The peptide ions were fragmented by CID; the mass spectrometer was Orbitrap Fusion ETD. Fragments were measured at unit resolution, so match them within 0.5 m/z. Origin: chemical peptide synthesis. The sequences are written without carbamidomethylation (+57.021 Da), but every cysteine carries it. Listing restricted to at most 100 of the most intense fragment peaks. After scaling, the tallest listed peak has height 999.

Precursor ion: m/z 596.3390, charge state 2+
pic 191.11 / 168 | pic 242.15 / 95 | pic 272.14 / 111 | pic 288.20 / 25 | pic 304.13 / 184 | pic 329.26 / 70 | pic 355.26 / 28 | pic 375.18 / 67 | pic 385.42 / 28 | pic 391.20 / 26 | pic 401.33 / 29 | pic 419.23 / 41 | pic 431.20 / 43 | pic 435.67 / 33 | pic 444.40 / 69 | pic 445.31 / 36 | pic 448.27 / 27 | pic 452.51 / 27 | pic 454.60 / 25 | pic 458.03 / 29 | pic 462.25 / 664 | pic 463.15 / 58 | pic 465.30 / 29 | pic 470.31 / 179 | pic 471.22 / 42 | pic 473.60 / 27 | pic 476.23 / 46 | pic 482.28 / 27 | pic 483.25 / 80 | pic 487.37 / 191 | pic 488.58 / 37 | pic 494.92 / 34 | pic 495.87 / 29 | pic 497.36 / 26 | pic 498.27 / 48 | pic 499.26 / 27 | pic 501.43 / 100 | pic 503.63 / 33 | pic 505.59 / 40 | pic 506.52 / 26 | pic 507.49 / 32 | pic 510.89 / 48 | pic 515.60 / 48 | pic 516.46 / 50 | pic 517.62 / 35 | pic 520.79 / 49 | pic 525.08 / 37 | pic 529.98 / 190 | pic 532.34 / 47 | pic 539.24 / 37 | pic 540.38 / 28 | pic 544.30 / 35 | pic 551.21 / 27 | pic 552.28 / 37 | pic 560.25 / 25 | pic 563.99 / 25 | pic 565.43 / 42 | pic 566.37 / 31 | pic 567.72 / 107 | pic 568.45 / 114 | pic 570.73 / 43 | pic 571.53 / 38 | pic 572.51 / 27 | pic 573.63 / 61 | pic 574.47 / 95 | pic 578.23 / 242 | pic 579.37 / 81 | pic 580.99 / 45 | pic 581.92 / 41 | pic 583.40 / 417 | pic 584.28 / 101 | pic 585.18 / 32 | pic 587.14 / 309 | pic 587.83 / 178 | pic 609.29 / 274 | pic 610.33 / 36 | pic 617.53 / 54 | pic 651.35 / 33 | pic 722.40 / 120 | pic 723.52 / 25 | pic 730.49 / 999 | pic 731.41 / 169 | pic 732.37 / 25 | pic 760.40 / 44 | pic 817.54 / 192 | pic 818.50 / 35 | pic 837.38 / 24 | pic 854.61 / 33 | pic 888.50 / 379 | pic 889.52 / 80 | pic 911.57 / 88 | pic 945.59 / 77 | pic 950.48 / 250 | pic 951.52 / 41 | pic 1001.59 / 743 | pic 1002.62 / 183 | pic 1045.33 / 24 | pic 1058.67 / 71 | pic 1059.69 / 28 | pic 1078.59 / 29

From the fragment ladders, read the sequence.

For precursor m/z 596.3390 and charge 2+: neutral mass 1190.663 Da.

y-ion series, C-terminus onward, starting at 19.018 (water plus a proton):
y2 191.11: +172.09 = tentatively A + T, or D + G, order unknown
y3 304.13: +113.02 = L/I
y4 375.18: +71.05 = A
y5 462.25: +87.07 = S
y6 609.29: +147.04 = F
y7 722.40: +113.11 = L/I
y8 837.38: +114.98 = D
y9 950.48: +113.10 = L/I
y10 1078.59: +128.11 = K/Q
Mass difference, last y ion to MH+: 113.08 = L/I

Take a proton (1.007) as the start and read the b series from the N-terminus:
b2 242.15: +241.14 = tentatively K/Q + L/I, order unknown
b3 355.26: +113.11 = L/I
b4 470.31: +115.05 = D
b5 583.40: +113.09 = L/I
b6 730.49: +147.09 = F
b7 817.54: +87.05 = S
b8 888.50: +70.96 = A
b9 1001.59: +113.09 = L/I
b10 1058.67: +57.08 = G
Beyond the last b ion, up to the whole peptide (MH+, less water): 114.99 = D

Calculated mass 1190.655 Da; matched peptide IKLDLFSALGD. The steps do not tell L from I or K from Q, so the letters chosen there are not shown by the ladders.

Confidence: secure, 99%
Labelled peaks:
mz,ion
730.49,b6
1001.59,b9
462.25,y5
583.40,b5
888.50,b8
587.14,parent-H2O++
609.29,y6
950.48,y9
817.54,b7
529.98,b10++
304.13,y3
1002.62,b9 iso1
470.31,b4
731.41,b6 iso1
191.11,y2
722.40,y7
584.28,b5 iso1
501.43,b9++
242.15,b2
889.52,b8 iso1
1058.67,b10
375.18,y4
463.15,y5 iso1
471.22,b4 iso1
565.43,b5-H2O
951.52,y9 iso1
610.33,y6 iso1
818.50,b7 iso1
1078.59,y10
355.26,b3
1059.69,b10 iso1
723.52,y7 iso1
837.38,y8